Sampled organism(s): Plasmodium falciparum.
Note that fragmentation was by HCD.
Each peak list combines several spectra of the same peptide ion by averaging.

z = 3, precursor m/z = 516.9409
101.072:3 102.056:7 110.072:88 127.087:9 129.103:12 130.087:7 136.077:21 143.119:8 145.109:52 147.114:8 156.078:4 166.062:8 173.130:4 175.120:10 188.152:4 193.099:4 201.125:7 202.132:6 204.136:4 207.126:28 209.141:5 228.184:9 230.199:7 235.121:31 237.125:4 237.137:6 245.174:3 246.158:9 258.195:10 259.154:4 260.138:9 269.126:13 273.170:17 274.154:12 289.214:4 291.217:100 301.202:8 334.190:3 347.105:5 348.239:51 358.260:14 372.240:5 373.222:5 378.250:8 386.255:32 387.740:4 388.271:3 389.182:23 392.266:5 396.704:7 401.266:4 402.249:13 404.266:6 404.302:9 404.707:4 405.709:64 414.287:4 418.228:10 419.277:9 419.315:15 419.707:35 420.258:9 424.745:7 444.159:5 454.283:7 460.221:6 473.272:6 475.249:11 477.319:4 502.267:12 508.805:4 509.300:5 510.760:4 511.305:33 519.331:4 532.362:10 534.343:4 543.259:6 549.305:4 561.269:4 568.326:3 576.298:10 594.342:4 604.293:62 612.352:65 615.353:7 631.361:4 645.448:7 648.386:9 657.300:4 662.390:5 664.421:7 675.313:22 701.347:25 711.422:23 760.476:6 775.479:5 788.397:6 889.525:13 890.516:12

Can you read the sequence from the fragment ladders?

The neutral mass calculated from the precursor m/z 516.9409 and charge 3+ is 1547.801 Da.

Beginning at water plus a proton (19.018), read the y ions from the C-terminus:
y1 291.217: +272.199 = K(+144.10)
y2 348.239: +57.022 = G
y3 511.305: +163.066 = Y
y4 612.352: +101.047 = T
y5 711.422: +99.070 = V
From the final y ion to the full peptide (MH+): 837.39 = a gap, not read here

b series, N-terminal residue first, counted from a proton (1.007):
b1 258.195: +257.188 = L/I with the terminal +144.10
b(n) 418.228: +160.033 = a gap (could be C + G, in either order)
b(n) 475.249: +57.021 = G
b(n) 604.293: +129.044 = E
b(n) 701.347: +97.054 = P

b 701.347 plus y 711.422 differs from the neutral mass plus two protons by 137.05 = H

Combined: [iTRAQ4plex]-L{160.033}GEPHVTYGK[iTRAQ4plex]. These steps give only the mass of each gap. Leu and Ile weigh the same, so both are written L.

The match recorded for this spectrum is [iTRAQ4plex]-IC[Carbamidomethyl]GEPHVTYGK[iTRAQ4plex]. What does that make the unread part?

160.033 Da is C[Carbamidomethyl], whose residues add up to 160.031.
Calculated mass 1547.801 Da; observed 1547.801 Da.

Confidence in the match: very high, 99%
Fragment assignments: 102.056 (imm. E); 110.072 (imm. H); 136.077 (imm. Y); 145.109 (whole tag); 173.130 (int(VT-CO)); 201.125 (int(VT)); 207.126 (int(PH-CO)); 209.141 (int(HV-CO)); 230.199 (a1); 235.121 (int(PH)); 237.137 (int(HV)); 258.195 (b1); 291.217 (y1); 334.190 (int(PHV)); 347.105 (int(C[Carbamidomethyl]GE)); 348.239 (y2); 418.228 (b2); 419.707 (b6 2+); 424.745 (y6 2+); 444.159 (int(C[Carbamidomethyl]GEP)); 473.272 (y7 2+); 475.249 (b3); 510.760 (b8-H2O 2+); 511.305 (y3); 576.298 (a4); 594.342 (y4-H2O); 604.293 (b4); 612.352 (y4); 701.347 (b5); 711.422 (y5)